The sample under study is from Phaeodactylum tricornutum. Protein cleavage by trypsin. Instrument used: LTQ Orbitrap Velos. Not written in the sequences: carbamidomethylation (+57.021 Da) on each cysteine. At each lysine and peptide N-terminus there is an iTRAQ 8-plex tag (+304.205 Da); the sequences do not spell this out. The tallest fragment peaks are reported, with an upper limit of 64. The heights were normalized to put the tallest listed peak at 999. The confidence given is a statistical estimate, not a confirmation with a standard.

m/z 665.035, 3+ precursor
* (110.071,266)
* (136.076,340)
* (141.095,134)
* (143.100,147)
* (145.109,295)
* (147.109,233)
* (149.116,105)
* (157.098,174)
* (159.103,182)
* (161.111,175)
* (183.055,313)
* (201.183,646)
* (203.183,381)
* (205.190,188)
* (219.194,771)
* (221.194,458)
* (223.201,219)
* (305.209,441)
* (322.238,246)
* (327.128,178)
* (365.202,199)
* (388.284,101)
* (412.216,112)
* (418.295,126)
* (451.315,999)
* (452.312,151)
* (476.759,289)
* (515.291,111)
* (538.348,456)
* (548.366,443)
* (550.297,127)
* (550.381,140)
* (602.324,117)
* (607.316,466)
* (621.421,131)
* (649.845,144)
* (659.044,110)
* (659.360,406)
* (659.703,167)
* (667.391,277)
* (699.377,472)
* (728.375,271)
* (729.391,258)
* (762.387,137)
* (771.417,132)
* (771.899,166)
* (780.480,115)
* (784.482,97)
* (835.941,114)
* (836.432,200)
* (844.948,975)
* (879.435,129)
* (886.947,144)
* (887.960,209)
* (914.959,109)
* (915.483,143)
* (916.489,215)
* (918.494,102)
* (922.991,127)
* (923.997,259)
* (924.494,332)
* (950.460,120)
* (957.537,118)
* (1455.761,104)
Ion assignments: 451.315 is y1 +K, 538.348 is y2 +S, 667.391 is y3 +E, 780.480 is y4 +L, 771.417 is y10++, 476.759 is b5++, 550.297 is b6++ +F, 607.316 is b7++ +N, 1455.761 is b9 +LE, 728.375 is b9++, 771.899 is b10++ +S, 659.044 is parent-H2O+++, 659.360 is parent-NH3+++
Interpretation: FTRNEFNLESK
Assignment confidence: secure
Other candidates: none found
Modifications: only the fixed ones
Elemental formula: C75[13C]14H141N23[15N]2O26
Theoretical neutral mass: 1992.0890 Da
Matched intensity: 24%
Bonds covered: 7 of 10
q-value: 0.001
Protein's organism: Phaeodactylum tricornutum
Residues whose order the peaks leave open: T2-E5